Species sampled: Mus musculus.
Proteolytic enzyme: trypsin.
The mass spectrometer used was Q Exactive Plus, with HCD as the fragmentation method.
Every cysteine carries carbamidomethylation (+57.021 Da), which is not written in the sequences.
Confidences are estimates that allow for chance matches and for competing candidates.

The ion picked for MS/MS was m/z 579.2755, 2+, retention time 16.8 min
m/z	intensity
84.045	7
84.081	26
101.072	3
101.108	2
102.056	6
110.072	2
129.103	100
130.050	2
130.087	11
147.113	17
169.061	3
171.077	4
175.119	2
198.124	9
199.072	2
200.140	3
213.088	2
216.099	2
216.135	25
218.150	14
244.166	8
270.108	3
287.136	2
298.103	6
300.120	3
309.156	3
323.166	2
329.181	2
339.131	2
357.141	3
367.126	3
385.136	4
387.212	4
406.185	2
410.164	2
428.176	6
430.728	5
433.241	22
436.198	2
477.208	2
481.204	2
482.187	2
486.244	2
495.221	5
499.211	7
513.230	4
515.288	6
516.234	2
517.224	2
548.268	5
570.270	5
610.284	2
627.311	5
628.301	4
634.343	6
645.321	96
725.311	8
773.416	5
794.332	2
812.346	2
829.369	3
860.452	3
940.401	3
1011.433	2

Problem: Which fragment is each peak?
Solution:
| m/z | ion |
|---|---|
| 84.045 | a1 |
| 84.081 | immonium K-NH3 |
| 101.072 | immonium Q |
| 101.108 | immonium K |
| 102.056 | immonium E |
| 129.103 | y1-H2O |
| 130.087 | y1-NH3 |
| 147.113 | y1 |
| 169.061 | b2 |
| 198.124 | int SK-H2O |
| 200.140 | y2-H2O |
| 213.088 | int PD |
| 216.099 | int SQ |
| 216.135 | int SK |
| 218.150 | y2 |
| 270.108 | a3 |
| 287.136 | int SQA |
| 298.103 | b3 |
| 300.120 | int PDS |
| 323.166 | y6++ |
| 329.181 | y3-NH3 |
| 357.141 | a4 |
| 367.126 | b4-H2O |
| 385.136 | b4 |
| 387.212 | y7++ |
| 428.176 | int PDSQ |
| 430.728 | y8++ |
| 433.241 | y4 |
| 486.244 | y9-H2O++ |
| 495.221 | b5-H2O |
| 513.230 | b5 |
| 548.268 | y5 |
| 570.270 | precursor-H2O++ |
| 610.284 | b6 |
| 627.311 | y6-H2O |
| 628.301 | y6-NH3 |
| 645.321 | y6 |
| 725.311 | b7 |
| 773.416 | y7 |
| 794.332 | b8-H2O |
| 812.346 | b8 |
| 860.452 | y8 |
| 940.401 | b9 |
| 1011.433 | b10 |

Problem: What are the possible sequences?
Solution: [Gln->pyro-Glu]-QGESKPDSQAK
Probability: 0.99

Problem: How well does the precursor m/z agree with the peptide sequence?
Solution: Compared with the calculated m/z (579.2753), the error amounts to +0.4 ppm.

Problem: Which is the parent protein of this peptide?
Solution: Transcription elongation factor A protein-like 3 (Tceal3, Q8R0A5), residues 78 to 88; the same sequence is also encoded elsewhere (other genes: 2).

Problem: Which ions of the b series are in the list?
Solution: b2, b3, b4, b5, b6, b7, b8, b9 and b10.

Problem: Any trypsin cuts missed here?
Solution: None were missed.